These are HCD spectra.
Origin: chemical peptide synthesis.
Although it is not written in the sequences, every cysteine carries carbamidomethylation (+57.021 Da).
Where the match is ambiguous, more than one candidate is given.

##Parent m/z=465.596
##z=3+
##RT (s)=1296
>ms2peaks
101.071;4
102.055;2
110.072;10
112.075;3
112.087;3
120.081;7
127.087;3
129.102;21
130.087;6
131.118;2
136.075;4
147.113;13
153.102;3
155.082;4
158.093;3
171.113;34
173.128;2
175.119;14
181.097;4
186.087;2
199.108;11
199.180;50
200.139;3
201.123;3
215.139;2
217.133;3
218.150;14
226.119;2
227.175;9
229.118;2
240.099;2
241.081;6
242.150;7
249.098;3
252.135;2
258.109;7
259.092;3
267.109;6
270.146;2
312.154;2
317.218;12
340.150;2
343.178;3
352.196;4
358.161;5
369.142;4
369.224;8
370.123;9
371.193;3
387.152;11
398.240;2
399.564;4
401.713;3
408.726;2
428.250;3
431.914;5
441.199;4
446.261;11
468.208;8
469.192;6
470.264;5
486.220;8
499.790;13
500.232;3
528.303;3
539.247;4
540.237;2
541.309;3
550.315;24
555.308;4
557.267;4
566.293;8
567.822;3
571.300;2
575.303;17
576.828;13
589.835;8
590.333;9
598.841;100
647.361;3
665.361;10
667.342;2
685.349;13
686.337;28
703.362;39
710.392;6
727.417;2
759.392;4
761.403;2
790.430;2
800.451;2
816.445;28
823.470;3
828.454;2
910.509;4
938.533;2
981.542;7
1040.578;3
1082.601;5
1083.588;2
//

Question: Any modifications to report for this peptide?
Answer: None.

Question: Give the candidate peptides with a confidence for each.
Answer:
* TPPTASLTRTPPR: 0.99

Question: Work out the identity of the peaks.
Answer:
mz,ion
112.087,imm(R-NH3)
158.093,y1-NH3
171.113,a2
175.119,y1
181.097,b2-H2O
199.108,b2
252.135,int PTA-H2O
270.146,int PTA
352.196,y3-NH3
369.224,y3
399.564,y11^3+
431.914,y12^3+
470.264,int PTASL
499.790,y9^2+
541.309,y10-H2O^2+
550.315,y10^2+
589.835,y11-H2O^2+
590.333,y11-NH3^2+
598.841,y11^2+
647.361,y12^2+
710.392,y6-NH3
727.417,y6
823.470,y7-NH3
910.509,y8-NH3
981.542,y9-NH3
1082.601,y10-NH3